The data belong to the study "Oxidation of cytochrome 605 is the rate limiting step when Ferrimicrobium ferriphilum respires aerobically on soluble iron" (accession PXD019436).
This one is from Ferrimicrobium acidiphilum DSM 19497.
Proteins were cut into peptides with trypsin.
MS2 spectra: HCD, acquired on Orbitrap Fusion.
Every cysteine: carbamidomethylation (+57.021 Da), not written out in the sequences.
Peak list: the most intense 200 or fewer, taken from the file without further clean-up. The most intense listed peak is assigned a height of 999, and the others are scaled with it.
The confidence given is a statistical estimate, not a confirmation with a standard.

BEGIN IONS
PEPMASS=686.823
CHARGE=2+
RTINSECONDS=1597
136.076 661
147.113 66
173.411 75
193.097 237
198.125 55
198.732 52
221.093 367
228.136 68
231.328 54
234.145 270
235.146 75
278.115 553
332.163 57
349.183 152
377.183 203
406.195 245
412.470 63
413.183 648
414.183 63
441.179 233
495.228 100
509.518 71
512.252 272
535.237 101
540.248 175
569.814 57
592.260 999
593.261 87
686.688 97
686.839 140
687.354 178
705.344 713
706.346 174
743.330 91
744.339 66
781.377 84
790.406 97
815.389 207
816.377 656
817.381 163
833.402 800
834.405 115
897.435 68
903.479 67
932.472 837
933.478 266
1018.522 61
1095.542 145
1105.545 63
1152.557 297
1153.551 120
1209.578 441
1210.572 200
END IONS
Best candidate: YGGYVQLGEGDSK 0.99
PTMs: none; Explained intensity: 86%; Cleavages seen: 11 of 12; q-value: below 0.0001; Protein match: DNA topoisomerase 1 (topA, A0A0D8FUM1)
Assigned peaks: immonium Y (136.08) | y1 (147.11) | a2 (193.10) | b2 (221.09) | int(VQ) (228.14) | y2 (234.15) | y2 isotope (235.15) | b3 (278.12) | int(GGYV) (377.18) | y4 (406.20) | a4 (413.18) | a4 isotope (414.18) | b4 (441.18) | a5 (512.25) | y5 (535.24) | b5 (540.25) | y6 (592.26) | y6 isotope (593.26) | y7 (705.34) | y7 isotope (706.35) | y8-H2O (815.39) | y8-NH3 (816.38) | y8-NH3 isotope (817.38) | y8 (833.40) | y8 isotope (834.41) | y9 (932.47) | y9 isotope (933.48) | y10 (1095.54) | y11 (1152.56) | y11 isotope (1153.55) | y12 (1209.58) | y12 isotope (1210.57)